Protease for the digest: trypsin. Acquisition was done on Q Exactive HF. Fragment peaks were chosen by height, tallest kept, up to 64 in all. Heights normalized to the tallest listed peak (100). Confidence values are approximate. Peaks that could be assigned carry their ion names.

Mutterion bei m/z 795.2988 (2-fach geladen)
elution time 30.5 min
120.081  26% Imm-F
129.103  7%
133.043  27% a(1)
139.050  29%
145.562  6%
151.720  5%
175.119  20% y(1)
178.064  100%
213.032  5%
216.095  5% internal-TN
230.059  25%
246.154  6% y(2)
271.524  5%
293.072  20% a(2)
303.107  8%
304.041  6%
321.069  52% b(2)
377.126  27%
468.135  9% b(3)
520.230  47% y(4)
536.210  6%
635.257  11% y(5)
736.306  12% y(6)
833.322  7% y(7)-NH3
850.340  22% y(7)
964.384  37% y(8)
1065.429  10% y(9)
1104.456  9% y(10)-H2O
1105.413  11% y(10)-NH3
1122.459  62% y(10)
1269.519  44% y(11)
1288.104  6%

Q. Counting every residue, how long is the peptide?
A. The peptide is 13 residues long.

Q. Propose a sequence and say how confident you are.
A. C[Carbamidomethyl]C[Carbamidomethyl]FGTNNTDNC[Carbamidomethyl]AR - 0.99

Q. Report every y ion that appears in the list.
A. y1, y2, y4, y5, y6, y7, y8, y9, y10 and y11.

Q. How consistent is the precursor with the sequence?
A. Error +0.8 ppm vs. calculated m/z 795.2981.

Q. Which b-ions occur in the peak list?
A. b2 and b3.

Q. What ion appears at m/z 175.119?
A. Identity of m/z 175.119: y(1) - the last residue (R), charge 1+.